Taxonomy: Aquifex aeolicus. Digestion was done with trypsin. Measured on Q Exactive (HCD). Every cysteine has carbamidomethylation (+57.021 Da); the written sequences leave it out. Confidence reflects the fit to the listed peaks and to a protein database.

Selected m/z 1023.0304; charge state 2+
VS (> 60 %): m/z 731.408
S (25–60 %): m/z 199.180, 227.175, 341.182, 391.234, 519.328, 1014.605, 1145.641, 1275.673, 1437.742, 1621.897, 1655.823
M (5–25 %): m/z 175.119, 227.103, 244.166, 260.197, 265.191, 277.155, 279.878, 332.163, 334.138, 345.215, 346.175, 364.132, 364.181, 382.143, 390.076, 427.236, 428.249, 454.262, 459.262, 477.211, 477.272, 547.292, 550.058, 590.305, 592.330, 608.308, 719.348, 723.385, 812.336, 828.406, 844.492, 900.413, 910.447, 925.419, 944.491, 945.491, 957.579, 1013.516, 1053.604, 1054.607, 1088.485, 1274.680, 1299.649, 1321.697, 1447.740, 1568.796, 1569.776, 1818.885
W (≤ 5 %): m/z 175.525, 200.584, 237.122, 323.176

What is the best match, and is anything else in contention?
ILYSMYEMGLLPDKPFK [99%]

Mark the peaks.
731.41 = y6, 391.23 = y3, 227.18 = b2, 1437.74 = y12, 1014.61 = y9, 519.33 = y4, 341.18 = internal PDK, 199.18 = a2, 1145.64 = y10, 1655.82 = y14, 1275.67 = y11 isotope, 844.49 = y7, 1274.68 = y11, 1818.89 = y15, 1568.80 = y13, 828.41 = y14²⁺, 364.13 = internal YSM-H2O, 1088.49 = b9, 608.31 = b5, 459.26 = b4-H2O, 477.27 = b4, 900.41 = b7, 590.31 = b5-H2O, 957.58 = y8, 277.16 = y2-NH3, 382.14 = internal YSM

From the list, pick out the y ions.
y3, y4, y6, y7, y8, y9, y10, y11, y12, y13, y14 and y15.

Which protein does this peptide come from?
Type 2 topoisomerase subunit A (gyrA, O67108), residues 47 to 63.